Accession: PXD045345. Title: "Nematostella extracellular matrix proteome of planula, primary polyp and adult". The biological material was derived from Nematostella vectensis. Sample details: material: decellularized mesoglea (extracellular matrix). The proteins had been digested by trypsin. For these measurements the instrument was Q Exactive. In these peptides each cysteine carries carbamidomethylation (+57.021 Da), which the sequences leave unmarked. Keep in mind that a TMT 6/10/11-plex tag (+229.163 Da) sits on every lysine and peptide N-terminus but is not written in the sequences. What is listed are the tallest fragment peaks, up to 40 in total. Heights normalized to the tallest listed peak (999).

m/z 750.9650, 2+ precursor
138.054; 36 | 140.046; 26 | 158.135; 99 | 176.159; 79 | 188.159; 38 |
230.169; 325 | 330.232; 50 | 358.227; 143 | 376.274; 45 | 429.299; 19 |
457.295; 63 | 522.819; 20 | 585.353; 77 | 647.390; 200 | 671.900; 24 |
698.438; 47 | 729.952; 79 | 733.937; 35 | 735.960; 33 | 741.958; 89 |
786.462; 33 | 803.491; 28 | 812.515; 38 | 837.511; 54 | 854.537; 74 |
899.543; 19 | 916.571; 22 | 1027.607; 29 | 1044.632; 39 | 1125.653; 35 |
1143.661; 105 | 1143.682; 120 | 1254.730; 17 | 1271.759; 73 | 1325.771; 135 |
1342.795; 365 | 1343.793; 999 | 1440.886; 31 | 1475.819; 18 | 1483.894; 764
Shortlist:
#1 QVQIRPSSK (0.99)
Mods: only the fixed ones; Elemental formula: C60[13C]8H119N17[15N]2O18; Calculated monoisotopic mass: 1499.9190 Da; Precursor mass error: -2.3 ppm; Intensity explained: 31%; Bonds covered: 6 of 8; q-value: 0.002; Organism: Nematostella vectensis; Neutral mass: 1499.915 Da; Residues the ladder does not order: P6-S8
Fragment assignments: [(230.169, "intact tag"), (647.390, "y4"), (358.227, "b1"), (741.958, "prec-H2O++"), (585.353, "b3"), (854.537, "b5"), (457.295, "b2"), (837.511, "b5-NH3"), (330.232, "a1"), (698.438, "b4"), (376.274, "y1"), (1044.632, "y7"), (1125.653, "b8"), (786.462, "y5-NH3"), (1027.607, "y7-NH3"), (803.491, "y5"), (916.571, "y6"), (522.819, "y7++"), (899.543, "y6-NH3"), (429.299, "a2")]